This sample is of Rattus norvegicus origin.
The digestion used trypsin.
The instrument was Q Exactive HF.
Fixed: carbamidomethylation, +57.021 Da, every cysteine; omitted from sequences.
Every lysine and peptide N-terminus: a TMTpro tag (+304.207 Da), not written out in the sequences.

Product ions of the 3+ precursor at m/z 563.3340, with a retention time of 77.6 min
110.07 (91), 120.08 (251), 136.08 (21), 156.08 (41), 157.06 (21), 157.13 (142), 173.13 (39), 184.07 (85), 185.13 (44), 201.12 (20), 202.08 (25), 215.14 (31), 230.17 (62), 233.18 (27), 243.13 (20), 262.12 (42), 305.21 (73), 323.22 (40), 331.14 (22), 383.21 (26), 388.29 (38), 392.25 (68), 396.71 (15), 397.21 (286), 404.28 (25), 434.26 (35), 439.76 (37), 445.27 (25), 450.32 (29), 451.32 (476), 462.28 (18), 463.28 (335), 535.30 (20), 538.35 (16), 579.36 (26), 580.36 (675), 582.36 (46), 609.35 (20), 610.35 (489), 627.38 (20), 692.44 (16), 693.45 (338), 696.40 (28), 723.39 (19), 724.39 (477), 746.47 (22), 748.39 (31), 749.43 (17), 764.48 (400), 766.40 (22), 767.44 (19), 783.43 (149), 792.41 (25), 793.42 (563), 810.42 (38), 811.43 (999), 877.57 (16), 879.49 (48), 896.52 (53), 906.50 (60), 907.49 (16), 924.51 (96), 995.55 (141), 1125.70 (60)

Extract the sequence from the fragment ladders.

Precursor neutral mass is 1686.980 Da (m/z 563.3340, charge state 3+).

y ladder (C-terminus first), start = water + proton (19.018):
y1 451.32: +432.30 = K(+304.21)
y2 580.36: +129.04 = E
y3 693.45: +113.09 = L/I
y4 764.48: +71.03 = A
y5 877.57: +113.09 = L/I
MH+ minus the last y ion: 810.42 = a gap, left open

b series, N-terminal end first, starting from the mass of a proton (1.007):
b1 392.25: +391.24 = S with the terminal +304.21
b2 463.28: +71.03 = A
b3 610.35: +147.07 = F
b4 724.39: +114.04 = N
b5 811.43: +87.04 = S
b6 924.51: +113.08 = L/I
b7 995.55: +71.04 = A
Gap between the last b ion and the whole peptide (MH+, less water): 674.43 = a gap, left open

The matched sequence, SAFNSIAIEK, has a theoretical mass of 1686.980 Da. The ladders do not distinguish L from I.

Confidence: 99%
Identified fragments: 120.08 is imm F, 157.13 is int IA-CO, 173.13 is int SI-CO, 184.07 is int NS-H2O, 185.13 is int IA, 201.12 is int SI, 202.08 is int NS, 215.14 is int IE-CO, 243.13 is int IE, 262.12 is int FN, 305.21 is whole tag, 392.25 is b1, 445.27 is b2-H2O, 451.32 is y1, 463.28 is b2, 580.36 is y2, 582.36 is a3, 610.35 is b3, 693.45 is y3, 696.40 is a4, 724.39 is b4, 746.47 is y4-H2O, 764.48 is y4, 783.43 is a5, 793.42 is b5-H2O, 811.43 is b5, 877.57 is y5, 896.52 is a6, 906.50 is b6-H2O, 907.49 is b6-NH3, 924.51 is b6, 995.55 is b7